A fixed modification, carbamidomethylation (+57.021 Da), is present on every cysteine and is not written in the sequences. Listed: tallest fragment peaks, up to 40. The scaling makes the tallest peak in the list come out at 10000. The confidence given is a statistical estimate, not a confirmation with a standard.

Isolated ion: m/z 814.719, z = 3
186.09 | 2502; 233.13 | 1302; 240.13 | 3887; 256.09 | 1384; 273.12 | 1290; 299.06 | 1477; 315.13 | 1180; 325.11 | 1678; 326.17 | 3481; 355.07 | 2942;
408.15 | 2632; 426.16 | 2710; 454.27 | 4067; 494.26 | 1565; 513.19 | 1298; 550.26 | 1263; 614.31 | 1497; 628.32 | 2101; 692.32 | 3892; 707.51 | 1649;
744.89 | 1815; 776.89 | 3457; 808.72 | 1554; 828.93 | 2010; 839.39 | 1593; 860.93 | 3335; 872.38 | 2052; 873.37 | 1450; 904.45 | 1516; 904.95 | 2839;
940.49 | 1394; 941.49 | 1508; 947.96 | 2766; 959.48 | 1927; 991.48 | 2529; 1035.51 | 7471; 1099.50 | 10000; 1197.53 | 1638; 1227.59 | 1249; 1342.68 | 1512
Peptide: QGSSTSSSPAPVEKPYFPICM[Oxidation]R (99%)
Molecular formula: C105H164N28O35S2; Calculated monoisotopic mass: 2441.1355 Da; Bond coverage: 11 of 21; Measured neutral mass: 2441.135 Da
Fragment ions: 186.09 -> b2, 256.09 -> b3-NH3, 273.12 -> b3, 326.17 -> internal PVE, 454.27 -> internal PVEK, 494.26 -> internal PAPVE, 550.26 -> y8++, 614.31 -> y9++, 628.32 -> y5-CH4SO, 692.32 -> y5, 744.89 -> y12-CH4SO++, 776.89 -> y12++, 808.72 -> prec-H2O+++, 828.93 -> y14-CH4SO++, 839.39 -> y6, 860.93 -> y14++, 872.38 -> b10-H2O, 873.37 -> b10-H2O isotope, 904.45 -> y15++, 904.95 -> y15++ isotope, 947.96 -> y16++, 959.48 -> y17-CH4SO++, 991.48 -> y17++, 1035.51 -> y8-CH4SO, 1099.50 -> y8, 1197.53 -> b13-H2O, 1227.59 -> y9

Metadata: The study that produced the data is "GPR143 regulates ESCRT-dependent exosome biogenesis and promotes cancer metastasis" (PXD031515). Sampled organism(s): Homo sapiens. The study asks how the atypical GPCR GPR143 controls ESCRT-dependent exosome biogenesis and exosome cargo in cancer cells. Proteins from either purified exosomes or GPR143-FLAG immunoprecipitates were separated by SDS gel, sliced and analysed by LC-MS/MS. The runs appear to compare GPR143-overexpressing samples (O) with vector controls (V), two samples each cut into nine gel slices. Instrument used: Q Exactive.